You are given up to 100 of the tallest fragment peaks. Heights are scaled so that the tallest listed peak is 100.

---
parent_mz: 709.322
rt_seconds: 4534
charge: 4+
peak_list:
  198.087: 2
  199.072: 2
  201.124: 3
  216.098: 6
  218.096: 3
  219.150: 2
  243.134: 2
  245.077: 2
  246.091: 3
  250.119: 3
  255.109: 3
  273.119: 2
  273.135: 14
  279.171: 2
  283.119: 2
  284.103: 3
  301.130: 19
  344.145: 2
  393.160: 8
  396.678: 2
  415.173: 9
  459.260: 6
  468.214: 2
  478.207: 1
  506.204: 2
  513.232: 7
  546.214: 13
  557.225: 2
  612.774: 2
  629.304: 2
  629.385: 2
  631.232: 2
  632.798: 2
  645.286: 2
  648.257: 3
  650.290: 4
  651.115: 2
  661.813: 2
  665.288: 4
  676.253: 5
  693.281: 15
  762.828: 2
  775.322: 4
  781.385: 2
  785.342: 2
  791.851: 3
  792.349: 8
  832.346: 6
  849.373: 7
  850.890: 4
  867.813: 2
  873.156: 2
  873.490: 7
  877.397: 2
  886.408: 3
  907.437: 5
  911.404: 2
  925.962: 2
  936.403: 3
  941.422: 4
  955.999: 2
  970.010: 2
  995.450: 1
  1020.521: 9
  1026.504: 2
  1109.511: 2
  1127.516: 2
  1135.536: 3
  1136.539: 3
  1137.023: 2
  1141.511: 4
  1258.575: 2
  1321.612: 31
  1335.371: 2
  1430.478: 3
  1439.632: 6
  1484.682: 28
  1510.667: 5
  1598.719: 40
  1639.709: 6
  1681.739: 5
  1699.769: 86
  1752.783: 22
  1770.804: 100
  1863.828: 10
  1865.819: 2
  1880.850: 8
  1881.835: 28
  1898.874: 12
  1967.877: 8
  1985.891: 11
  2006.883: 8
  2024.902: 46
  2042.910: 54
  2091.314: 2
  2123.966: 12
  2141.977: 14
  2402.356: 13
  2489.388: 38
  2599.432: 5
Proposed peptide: NWNMFVGSQATNYGEDLTRHHDEL, confident
Theoretical neutral mass: 2833.2514 Da
Share of listed intensity explained: 77%
Backbone bonds with an ion: 17 of 23
Observed mass: 2833.259 Da
Residues the ladder does not order: N1-W2, E15-D16, T18-R19, H21-L24
Identified fragments:
m/z 198.087: internal SQ-H2O
m/z 216.098: internal SQ
m/z 218.096: internal NM-CO
m/z 243.134: y2-H2O
m/z 245.077: internal ED
m/z 246.091: internal NM
m/z 255.109: internal GSQ-H2O
m/z 273.119: internal GSQ
m/z 273.135: a2
m/z 283.119: b2-H2O
m/z 284.103: b2-NH3
m/z 301.130: b2
m/z 393.160: internal NMF
m/z 415.173: b3
m/z 513.232: y4
m/z 546.214: b4
m/z 632.798: y10^2+
m/z 650.290: y5
m/z 665.288: a5
m/z 676.253: b5-NH3
m/z 693.281: b5
m/z 775.322: b6-NH3
m/z 792.349: b6
m/z 832.346: b7-NH3
m/z 849.373: b7
m/z 877.397: y15-NH3^2+
m/z 907.437: y7
m/z 936.403: b8
m/z 941.422: y16-NH3^2+
m/z 1020.521: y8
m/z 1258.575: y22-H2O^2+
m/z 1321.612: y11
m/z 1484.682: y12
m/z 1598.719: y13
m/z 1699.769: y14
m/z 1752.783: y15-H2O
m/z 1770.804: y15
m/z 1880.850: y16-H2O
m/z 1881.835: y16-NH3
m/z 1898.874: y16
m/z 1967.877: y17-H2O
m/z 1985.891: y17
m/z 2024.902: y18-H2O
m/z 2042.910: y18
m/z 2123.966: y19-H2O
m/z 2141.977: y19

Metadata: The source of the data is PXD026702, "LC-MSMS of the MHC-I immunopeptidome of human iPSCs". Sample source (organism): Homo sapiens. Cell pellets lysed in detergent buffer, MHC-I complexes immunoprecipitated with W6/32 beads, acid-eluted, peptides desalted on C18 stage tips; nanoLC C18 (56 or 106 min gradient) on Q Exactive HF, positive mode, top-20 DDA. Digestion: none; peptides measured without protease treatment. The experiment used Q Exactive HF as its mass spectrometer.